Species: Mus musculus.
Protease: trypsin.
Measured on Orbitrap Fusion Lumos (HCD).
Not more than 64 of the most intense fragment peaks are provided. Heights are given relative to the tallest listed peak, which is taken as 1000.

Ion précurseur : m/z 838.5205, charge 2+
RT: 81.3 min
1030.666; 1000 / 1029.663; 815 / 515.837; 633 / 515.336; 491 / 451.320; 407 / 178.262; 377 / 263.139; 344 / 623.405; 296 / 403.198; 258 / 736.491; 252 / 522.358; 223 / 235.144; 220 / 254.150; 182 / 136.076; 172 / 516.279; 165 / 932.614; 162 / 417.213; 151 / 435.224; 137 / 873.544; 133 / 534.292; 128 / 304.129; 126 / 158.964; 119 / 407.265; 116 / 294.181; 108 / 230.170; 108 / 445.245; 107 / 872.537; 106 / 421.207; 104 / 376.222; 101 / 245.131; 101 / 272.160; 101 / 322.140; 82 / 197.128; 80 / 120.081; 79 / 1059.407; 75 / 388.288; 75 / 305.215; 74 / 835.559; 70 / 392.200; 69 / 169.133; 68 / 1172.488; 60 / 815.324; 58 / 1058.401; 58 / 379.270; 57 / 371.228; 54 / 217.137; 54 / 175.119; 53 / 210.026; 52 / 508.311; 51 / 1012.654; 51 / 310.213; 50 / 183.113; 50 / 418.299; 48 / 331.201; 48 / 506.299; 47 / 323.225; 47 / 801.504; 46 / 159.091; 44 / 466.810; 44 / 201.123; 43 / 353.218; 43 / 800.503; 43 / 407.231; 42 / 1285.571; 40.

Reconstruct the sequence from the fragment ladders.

The neutral mass of the precursor (m/z 838.5205, 2+) is 1675.026 Da.

We read the y series from the C-terminus, starting from water plus a proton (19.018):
y1 451.320: +432.302 = K(+304.21)
y2 522.358: +71.038 = A
y3 623.405: +101.047 = T
y4 736.491: +113.086 = L/I
y5 835.559: +99.068 = V
y6 932.614: +97.055 = P
y7 1029.663: +97.049 = P
Subtracting the last y ion from MH+: 646.37 = a gap, left open

b-ion ladder, read starting at the N-terminus, from a single proton (1.007):
b2 263.139: +262.132 = possibly V + Y (order not shown)
b3 376.222: +113.083 = L/I
b5 534.292: +158.070 = possibly A + S, or G + T (order not shown)

Across the two ladders, b 534.292 to the complement of y 1029.663: 113.09 = L/I

Together the steps give <262.132>L<158.070>LPPVLTAK(tmtpro), with each open stretch written as its mass. I and L are not distinguished.

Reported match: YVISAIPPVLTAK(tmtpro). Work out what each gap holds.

The gap of 262.132 is YV, calculated 262.132.
The gap of 158.070 is SA, calculated 158.069.
Peptide mass: 1675.024 Da (calculated).

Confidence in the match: almost certain, 99%
Identified fragments:
136.076	Imm-Y
169.133	int. PV-CO
183.113	int. IS-H2O
197.128	int. PV
201.123	int. IS
235.144	a2
245.131	b2-H2O
254.150	int. ISA-H2O
263.139	b2
272.160	int. ISA
294.181	int. PPV
305.215	whole tag
310.213	int. PVL
371.228	int. VISA
376.222	b3
407.265	int. IPPV
445.245	b4-H2O
451.320	y1
466.810	y6 2+
506.299	a5
508.311	int. PPVLT
515.336	y7 2+
515.837	y7 2+ M+1
516.279	b5-H2O
522.358	y2
534.292	b5
623.405	y3
736.491	y4
835.559	y5
932.614	y6
1029.663	y7
1030.666	y7 M+1